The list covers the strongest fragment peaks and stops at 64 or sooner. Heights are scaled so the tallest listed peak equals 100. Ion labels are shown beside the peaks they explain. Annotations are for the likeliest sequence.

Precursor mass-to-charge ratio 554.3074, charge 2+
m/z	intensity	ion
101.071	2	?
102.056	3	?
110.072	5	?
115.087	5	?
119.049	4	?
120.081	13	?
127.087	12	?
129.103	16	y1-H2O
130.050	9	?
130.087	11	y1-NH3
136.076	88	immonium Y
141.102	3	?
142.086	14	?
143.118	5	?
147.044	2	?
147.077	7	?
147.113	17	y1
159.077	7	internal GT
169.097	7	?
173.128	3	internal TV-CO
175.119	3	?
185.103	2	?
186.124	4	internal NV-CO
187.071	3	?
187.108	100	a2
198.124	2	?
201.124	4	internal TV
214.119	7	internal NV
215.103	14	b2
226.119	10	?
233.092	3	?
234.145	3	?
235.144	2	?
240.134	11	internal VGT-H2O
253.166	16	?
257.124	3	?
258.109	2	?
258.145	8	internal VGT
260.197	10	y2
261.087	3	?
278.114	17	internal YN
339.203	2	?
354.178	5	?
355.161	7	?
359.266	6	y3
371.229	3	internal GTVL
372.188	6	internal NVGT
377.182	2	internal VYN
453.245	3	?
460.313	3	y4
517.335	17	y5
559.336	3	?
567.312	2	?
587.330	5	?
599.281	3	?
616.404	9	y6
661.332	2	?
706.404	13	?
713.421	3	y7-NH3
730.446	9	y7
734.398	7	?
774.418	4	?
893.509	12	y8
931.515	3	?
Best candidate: DVYNVGTVLK (0.99)
Modified residues: none
Calculated monoisotopic mass: 1106.5972 Da
Matched intensity: 66%
Cleavages seen: 8 of 9
Protein's organism: Equus caballus
Neutral mass: 1106.600 Da
Order taken from the database: D1-V2

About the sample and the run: Sample: Equus caballus. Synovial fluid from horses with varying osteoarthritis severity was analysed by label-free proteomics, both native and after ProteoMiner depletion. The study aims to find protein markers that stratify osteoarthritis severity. Conditions of this sample: material: synovial fluid; extract: ProteoMiner depleted. Cleaved with trypsin. Spectra from Q Exactive.